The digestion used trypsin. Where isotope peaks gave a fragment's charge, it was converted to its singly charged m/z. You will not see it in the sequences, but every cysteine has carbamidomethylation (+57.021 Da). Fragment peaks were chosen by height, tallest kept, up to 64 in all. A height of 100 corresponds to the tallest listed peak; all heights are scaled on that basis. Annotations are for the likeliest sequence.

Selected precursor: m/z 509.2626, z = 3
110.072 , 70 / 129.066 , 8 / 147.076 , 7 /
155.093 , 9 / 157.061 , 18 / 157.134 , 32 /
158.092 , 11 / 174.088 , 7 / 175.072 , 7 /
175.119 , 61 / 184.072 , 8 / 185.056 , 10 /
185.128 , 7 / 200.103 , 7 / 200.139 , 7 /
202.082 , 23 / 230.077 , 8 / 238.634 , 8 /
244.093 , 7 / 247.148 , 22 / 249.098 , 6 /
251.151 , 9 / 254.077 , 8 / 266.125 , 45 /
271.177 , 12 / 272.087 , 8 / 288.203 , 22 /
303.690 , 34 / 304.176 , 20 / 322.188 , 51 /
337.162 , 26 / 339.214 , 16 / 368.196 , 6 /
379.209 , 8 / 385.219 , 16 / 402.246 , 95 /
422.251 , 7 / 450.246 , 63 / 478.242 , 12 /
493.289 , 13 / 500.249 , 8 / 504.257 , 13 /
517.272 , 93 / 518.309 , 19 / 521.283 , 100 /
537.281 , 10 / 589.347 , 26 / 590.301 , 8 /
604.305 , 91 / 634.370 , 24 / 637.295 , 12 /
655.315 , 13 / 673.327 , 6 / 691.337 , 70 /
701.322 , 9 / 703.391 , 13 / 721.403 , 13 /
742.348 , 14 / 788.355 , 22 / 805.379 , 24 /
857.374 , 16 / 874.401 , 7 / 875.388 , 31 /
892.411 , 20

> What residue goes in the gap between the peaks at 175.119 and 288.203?
The interval measures 113.084 and matches leucine or isoleucine (L/I), residue mass 113.084.

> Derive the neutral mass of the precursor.
The m/z less the proton mass (1.00728), all multiplied by 3, is 1524.766 Da.

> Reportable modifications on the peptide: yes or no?
No.

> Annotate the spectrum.
110.072 immonium H | 147.076 int SS-CO | 157.061 int SS-H2O | 157.134 a2 | 158.092 y1-NH3 | 174.088 int SN-CO | 175.072 int SS | 175.119 y1 | 184.072 int SN-H2O | 185.128 b2 | 200.103 int QA | 202.082 int SN | 230.077 int DN | 251.151 int LH | 266.125 int HQ | 271.177 y2-NH3 | 288.203 y2 | 304.176 b3-H2O | 322.188 b3 | 337.162 int HQA | 379.209 int LHQ | 385.219 y3-NH3 | 402.246 y3 | 422.251 a4 | 450.246 b4 | 493.289 a5 | 500.249 y4-NH3 | 504.257 b5-NH3 | 517.272 y4 | 521.283 b5 | 604.305 y5 | 634.370 b6 | 673.327 y6-H2O | 691.337 y6 | 703.391 b7-H2O | 721.403 b7 | 788.355 y7-NH3 | 805.379 y7 | 874.401 y8-H2O | 875.388 y8-NH3 | 892.411 y8

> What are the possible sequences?
ALHQALSNSSDNLR
Probability: 0.99

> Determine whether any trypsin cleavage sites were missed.
None present.